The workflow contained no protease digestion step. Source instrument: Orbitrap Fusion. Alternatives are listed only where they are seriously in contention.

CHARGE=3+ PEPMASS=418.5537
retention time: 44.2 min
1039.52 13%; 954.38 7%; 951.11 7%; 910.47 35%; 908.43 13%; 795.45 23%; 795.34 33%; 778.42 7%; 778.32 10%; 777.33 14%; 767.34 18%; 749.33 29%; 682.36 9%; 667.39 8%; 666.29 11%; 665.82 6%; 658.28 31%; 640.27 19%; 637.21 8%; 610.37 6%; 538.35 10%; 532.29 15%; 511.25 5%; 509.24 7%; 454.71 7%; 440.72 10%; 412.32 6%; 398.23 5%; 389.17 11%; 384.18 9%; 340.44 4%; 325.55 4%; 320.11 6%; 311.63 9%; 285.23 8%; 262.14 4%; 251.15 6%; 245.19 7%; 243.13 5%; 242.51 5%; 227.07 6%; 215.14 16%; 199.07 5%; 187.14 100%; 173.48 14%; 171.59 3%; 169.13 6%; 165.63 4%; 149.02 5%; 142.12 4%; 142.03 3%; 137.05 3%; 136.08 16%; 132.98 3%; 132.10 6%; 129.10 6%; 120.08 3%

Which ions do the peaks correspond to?
y1 132.10, y2 245.19, y4 538.35, y5 667.39, y6 795.45, y6^2+ 398.23, y7 910.47, y8 1039.52, b2 215.14, y6-17 778.42, y8-18^2+ 511.25, a2 187.14

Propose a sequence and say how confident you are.
TLEDQERHLL
Estimated confidence: 0.99

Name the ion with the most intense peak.
m/z 187.14 is labelled a2, which refers to the first 2 residues (TL), charge 1+, minus CO.

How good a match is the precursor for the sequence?
-1.5 ppm, based on a calculated m/z of 418.5543.

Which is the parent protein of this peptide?
Splicing factor 3B subunit 1 (SF3B1, O75533), residues 543 to 552.

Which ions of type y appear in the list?
y1, y2, y4, y5, y6, y7 and y8.